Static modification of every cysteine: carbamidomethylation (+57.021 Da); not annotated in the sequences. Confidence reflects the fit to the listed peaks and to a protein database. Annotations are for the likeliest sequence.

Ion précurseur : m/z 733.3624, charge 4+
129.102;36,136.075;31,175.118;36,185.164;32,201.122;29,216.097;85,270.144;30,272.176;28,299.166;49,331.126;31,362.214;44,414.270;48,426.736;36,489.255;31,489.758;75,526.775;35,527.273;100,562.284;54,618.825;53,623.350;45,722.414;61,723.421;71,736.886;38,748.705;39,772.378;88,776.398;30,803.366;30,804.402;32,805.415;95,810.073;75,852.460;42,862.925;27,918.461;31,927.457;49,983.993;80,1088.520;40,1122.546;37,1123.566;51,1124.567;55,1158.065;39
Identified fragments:
ion	m/z
y1 +R	175.118
y4 2+ +EHR	299.166
y10	1123.566
y10 2+	562.284
y11 2+ +L	618.825
y13 2+ +HV	736.886
y14 2+ +H	805.415
y15 2+ +D	862.925
y16 2+ +E	927.457
y17 2+ +I	983.993
y19 2+ +NY	1122.546
y19 3+	748.705
y20 2+ +A	1158.065
y20 3+	772.378
y21 3+ +L	810.073
b2 +TN	216.097
int(TV)	201.122
imm Y	136.075
y10 M+1	1124.567
Peptide call: TNSTVLANYIEDHHVLPGSGIDEHRR [high]
Mass error: -7.7 ppm; Matched intensity: 53%; Bonds covered: 13 of 25; Measured neutral mass: 2929.420 Da

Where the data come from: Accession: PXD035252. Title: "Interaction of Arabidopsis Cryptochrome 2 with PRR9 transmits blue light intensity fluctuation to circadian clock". Source organism: Arabidopsis thaliana. Experimental condition: genotype: PRR9:PRR9-GFP transgenic; material: seedlings; treatment: blue light 40 µmol m-2 s-1; time: 5 h blue light from ZT0 (ZT5); medium: MS medium with 3% sucrose; extract: GFP-Trap immunoprecipitation of PRR9-GFP, on-bead trypsin digest. The peptides result from digestion with trypsin. Run on Orbitrap Fusion Lumos, fragmented with HCD.